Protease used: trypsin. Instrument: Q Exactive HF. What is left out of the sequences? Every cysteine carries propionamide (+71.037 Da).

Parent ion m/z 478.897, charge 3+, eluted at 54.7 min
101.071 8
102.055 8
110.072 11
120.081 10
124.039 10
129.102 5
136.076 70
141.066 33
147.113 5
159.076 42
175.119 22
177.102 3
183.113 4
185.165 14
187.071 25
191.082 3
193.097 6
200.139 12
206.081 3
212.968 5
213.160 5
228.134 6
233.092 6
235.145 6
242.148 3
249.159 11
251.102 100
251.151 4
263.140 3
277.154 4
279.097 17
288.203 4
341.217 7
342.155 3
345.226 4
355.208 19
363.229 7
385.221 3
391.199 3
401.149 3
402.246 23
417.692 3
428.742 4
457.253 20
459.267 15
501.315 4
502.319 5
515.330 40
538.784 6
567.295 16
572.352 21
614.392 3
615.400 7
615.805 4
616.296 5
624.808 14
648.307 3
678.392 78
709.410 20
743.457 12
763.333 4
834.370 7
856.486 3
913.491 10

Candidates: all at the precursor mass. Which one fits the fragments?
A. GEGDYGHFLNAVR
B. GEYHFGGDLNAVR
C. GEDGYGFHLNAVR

GEDGYGFHLNAVR, listed as C.

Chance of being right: 0.99
Identified fragments:
imm. E	102.06
imm. H	110.07
imm. F	120.08
imm. Y	136.08
a_2	159.08
y_1	175.12
b_2	187.07
LN-CO internal	200.14
LN internal	228.13
HL internal	251.15
GFH internal	342.16
y_3	345.23
y_6^2	355.21
y_7^2	428.74
y_8^2	457.25
y_4	459.27
y_9^2	538.78
y_10^2	567.30
y_5	572.35
y_11-H2O^2	615.81
y_11-NH3^2	616.30
y_11^2	624.81
y_6	709.41
y_7	856.49
y_8	913.49